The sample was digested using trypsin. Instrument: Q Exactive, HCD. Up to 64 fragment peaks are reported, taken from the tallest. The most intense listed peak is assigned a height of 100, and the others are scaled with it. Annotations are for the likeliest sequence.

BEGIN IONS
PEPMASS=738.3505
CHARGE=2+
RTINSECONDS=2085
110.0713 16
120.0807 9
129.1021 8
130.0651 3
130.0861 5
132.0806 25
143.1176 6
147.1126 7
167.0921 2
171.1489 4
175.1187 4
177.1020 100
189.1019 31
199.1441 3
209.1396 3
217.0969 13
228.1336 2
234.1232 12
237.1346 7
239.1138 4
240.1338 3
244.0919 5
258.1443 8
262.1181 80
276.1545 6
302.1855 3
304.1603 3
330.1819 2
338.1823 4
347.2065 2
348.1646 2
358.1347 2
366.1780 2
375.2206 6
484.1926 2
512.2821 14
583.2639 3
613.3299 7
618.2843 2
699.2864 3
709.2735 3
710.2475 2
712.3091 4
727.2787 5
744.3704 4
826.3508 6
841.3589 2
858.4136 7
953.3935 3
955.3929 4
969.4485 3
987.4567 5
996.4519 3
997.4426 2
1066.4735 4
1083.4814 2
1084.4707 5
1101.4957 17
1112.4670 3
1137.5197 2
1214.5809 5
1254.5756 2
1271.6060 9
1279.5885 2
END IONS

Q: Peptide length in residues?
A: Number of residues: 12.

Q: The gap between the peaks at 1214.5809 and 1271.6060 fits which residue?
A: The difference is 57.0251, which corresponds to glycine (G), residue mass 57.0215.

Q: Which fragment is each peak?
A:
147.1126	y1 +K
276.1545	y2 +E
375.2206	y3 +V
512.2821	y4 +H
613.3299	y5 +T
744.3704	y6 +M
858.4136	y7 +N
987.4567	y8 +E
1214.5809	y10 +IN
1271.6060	y11 +G
262.1181	b2 +[+57.0215]-FG
618.2843	b5 +INE
129.1021	y1-H2O
130.0861	y1-NH3
258.1443	y2-H2O
969.4485	y8-H2O
1254.5756	y11-NH3
177.1020	a1
234.1232	a2
347.2065	a3
209.1396	internal-HV-CO
228.1336	internal-IN
237.1346	internal-HV
239.1138	internal-TH
244.0919	internal-NE
338.1823	internal-THV
348.1646	internal-HVE-H2O
358.1347	internal-NEN
366.1780	internal-HVE
110.0713	immonium H
120.0807	immonium F

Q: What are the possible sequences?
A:
#1 [+57.0215]-FGINENMTHVEK (0.90)